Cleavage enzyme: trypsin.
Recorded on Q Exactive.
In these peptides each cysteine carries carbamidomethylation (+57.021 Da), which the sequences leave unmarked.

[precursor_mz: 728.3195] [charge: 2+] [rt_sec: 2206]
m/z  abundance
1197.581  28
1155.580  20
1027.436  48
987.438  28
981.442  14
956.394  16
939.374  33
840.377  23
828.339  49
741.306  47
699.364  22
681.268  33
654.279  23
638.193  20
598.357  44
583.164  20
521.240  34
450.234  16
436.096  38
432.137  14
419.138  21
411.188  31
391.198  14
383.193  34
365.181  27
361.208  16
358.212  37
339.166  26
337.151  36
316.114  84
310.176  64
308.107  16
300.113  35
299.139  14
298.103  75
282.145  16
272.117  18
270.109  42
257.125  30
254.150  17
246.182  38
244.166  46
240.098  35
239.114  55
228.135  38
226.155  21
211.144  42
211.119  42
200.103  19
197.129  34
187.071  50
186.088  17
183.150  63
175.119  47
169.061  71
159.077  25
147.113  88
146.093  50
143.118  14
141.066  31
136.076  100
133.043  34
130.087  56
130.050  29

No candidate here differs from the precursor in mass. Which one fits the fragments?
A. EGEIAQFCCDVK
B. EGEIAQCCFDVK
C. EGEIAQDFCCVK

A, sequence EGEIAQFCCDVK.

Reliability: confident
Ions assigned: y1 = 147.113, y2 = 246.182, y3 = 361.208, y4 = 521.240, y5 = 681.268, y6 = 828.339, y7 = 956.394, y8 = 1027.436, b2 = 187.071, b3 = 316.114, y1-NH3 = 130.087, y7-NH3 = 939.374, b2-H2O = 169.061, b3-H2O = 298.103, b4-H2O = 411.188, a2 = 159.077, int CCD = 436.096, int FCCD = 583.164, immonium C(cam) = 133.043
Further peaks fit a co-eluting peptide: QQPLFVSGGDDYK [z=2] - b2 = 257.125, y2 = 310.176, y7 = 741.306, y8 = 840.377, y9 = 987.438, y11 = 1197.581